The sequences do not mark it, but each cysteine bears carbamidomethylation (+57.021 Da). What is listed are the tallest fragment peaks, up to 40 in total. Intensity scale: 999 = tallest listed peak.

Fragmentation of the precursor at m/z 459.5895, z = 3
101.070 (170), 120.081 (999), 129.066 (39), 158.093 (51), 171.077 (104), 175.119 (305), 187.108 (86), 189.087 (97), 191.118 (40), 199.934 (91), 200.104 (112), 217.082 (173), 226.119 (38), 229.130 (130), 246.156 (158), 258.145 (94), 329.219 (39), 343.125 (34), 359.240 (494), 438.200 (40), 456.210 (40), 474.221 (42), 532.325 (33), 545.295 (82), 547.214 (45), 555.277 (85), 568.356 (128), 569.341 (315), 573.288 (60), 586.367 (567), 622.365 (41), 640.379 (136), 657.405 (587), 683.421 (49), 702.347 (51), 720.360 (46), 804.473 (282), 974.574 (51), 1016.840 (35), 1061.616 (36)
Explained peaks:
  175.119 y1
  246.156 y2
  359.240 y3
  586.367 y5
  657.405 y6
  804.473 y7
  974.574 y9
  1061.616 y10
  217.082 b2
  573.288 b6
  720.360 b7
  158.093 y1-NH3
  229.130 y2-NH3
  569.341 y5-NH3
  640.379 y6-NH3
  555.277 b6-H2O
  702.347 b7-H2O
  189.087 a2
  545.295 a6
  187.108 int. VS
  200.104 int. AQ
  258.145 int. SGL
  101.070 Q immonium
  120.081 F immonium
Peptide matches:
#1 TDVSGLFAQVIAR	99%
Modified residues: none
Monoisotopic mass: 1375.7460 Da
From protein: ribose-phosphate diphosphokinase (prs, A0A0B7GTB7)
Neutral mass: 1375.747 Da

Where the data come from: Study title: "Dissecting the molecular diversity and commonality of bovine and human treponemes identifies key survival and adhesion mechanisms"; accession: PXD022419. Conditions of this sample: organism: Treponema phagedenis; material: cell pellet. The enzyme used for digestion was trypsin. Source instrument: Q Exactive.